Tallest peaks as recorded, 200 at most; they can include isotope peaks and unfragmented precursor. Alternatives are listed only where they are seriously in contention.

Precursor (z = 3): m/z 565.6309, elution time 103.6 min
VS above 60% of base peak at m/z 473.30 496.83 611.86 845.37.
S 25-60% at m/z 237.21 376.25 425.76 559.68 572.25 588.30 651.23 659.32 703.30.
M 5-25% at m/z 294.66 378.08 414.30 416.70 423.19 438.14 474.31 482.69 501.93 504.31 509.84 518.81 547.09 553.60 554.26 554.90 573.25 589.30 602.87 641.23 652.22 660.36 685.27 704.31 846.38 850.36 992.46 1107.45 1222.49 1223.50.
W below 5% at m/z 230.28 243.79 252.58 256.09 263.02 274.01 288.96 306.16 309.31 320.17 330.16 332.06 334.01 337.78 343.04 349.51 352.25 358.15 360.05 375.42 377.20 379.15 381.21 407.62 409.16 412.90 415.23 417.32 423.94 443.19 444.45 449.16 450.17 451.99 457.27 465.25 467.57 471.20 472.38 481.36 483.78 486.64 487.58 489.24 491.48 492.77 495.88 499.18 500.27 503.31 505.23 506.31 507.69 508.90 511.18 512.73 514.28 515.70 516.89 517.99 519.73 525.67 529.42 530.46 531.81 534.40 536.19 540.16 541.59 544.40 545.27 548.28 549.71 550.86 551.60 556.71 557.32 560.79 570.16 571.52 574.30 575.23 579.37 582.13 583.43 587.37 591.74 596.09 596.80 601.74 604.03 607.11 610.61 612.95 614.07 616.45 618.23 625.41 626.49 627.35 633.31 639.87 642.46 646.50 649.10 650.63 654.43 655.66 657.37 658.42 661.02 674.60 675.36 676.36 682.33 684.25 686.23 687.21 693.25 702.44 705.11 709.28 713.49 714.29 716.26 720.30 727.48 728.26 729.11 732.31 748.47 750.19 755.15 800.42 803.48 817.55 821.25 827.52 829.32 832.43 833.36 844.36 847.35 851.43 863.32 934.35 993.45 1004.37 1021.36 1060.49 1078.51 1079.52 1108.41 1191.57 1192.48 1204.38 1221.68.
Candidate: (tmt)-QDVSWFDDPK(tmt) - confident, 99%
Modified residues: a TMT 6/10/11-plex tag on the N-terminus and a TMT 6/10/11-plex tag on K10; Formula: C72[13C]8H117N15[15N]2O23; Share of listed intensity explained: 72%; Cleavages seen: 7 of 9; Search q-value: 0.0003; Source protein: ATP-dependent translocase ABCB1 (ABCB1, P08183); Residues: 799-808; Stretches of unproven order: Q1-V3
Fragment assignments:
y2: 473.30
b5: 845.37
b6^2: 496.83
y8^2 or b8^2: 611.86
y4: 703.30
b3: 572.25
y2^2 or b2^2: 237.21
y3: 588.30
b4: 659.32
y5^2: 425.76
b9-H2O^2: 651.23
precursor-H2O^3: 559.68
y1: 376.25
b8 or y8: 1222.49
b5 isotope: 846.38
b5-H2O^2: 414.30
b3-H2O or b7^2: 554.26
y5-H2O^2: 416.70
y3^2: 294.66
y2 isotope: 474.31
y4 isotope: 704.31
y6^2: 518.81
y5: 850.36
b5^2: 423.19
y3 isotope: 589.30
b7: 1107.45
b6: 992.46
y4-H2O: 685.27
b3 isotope: 573.25
y5-H2O: 832.43
b7 isotope: 1108.41
y1 isotope: 377.20
b6 isotope: 993.45
y5 isotope: 851.43
y4-H2O isotope: 686.23
y5-H2O isotope: 833.36

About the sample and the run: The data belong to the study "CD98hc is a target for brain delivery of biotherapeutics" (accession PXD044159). The sample was obtained from Homo sapiens. The peptides result from digestion with trypsin. Instrument used: Orbitrap Fusion. Fragmentation used: CID. Fragment m/z values are accurate only to about 0.5.